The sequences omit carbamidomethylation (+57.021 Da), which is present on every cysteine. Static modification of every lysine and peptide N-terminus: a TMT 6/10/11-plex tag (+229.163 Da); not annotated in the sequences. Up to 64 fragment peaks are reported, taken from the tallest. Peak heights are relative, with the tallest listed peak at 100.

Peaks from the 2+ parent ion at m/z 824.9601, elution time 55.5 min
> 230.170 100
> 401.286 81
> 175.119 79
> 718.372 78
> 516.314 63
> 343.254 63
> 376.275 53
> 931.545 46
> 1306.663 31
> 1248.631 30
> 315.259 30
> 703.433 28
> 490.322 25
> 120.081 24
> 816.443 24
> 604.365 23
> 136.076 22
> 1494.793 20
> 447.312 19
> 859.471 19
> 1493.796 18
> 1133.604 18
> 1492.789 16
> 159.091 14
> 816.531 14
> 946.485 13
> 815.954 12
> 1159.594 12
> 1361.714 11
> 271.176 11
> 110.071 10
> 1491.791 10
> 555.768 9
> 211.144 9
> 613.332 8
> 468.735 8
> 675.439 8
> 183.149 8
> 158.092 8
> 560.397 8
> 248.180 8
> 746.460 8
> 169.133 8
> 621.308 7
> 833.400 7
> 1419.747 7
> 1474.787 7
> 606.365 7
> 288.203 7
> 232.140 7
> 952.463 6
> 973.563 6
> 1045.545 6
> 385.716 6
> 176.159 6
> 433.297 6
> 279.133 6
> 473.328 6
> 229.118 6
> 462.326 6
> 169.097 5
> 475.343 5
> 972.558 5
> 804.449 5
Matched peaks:
  230.17 cleaved tag
  401.29 y3
  175.12 y1
  718.37 y6
  516.31 y4
  343.25 b1
  931.55 b6
  1306.66 y11
  1248.63 b9
  315.26 a1
  703.43 b4
  490.32 b2
  120.08 imm. F
  816.44 parent-NH3++
  604.37 b3
  1133.60 b8
  946.49 y8
  815.95 parent-H2O++
  1159.59 y10
  1361.71 b10
  271.18 y2-NH3
  613.33 y5-H2O
  675.44 a4
  158.09 y1-NH3
  833.40 y7
  1474.79 b11
  288.20 y2
  1045.55 y9
  229.12 int(LD)
  462.33 a2
Candidate peptides:
1) LFNVLDSDDLIR, high
Chemical formula: C71[13C]4H122N17[15N]O23; Precursor mass error: +1.3 ppm; Matched intensity: 70%; From protein: 3-phosphoshikimate 1-carboxyvinyltransferase (aroA, A0ABX6NGV2); Taxon: Oceanidesulfovibrio marinus; Precursor neutral mass: 1647.906 Da; Order not shown by the fragments: S7-D8

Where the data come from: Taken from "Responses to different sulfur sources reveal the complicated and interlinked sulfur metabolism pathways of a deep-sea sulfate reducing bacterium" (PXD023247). Origin (species): Oceanidesulfovibrio marinus. Experimental condition: run type: fraction series; strain: CS1; material: cells. Protein cleavage by trypsin. MS instrument: Q Exactive Plus | fragmentation: HCD.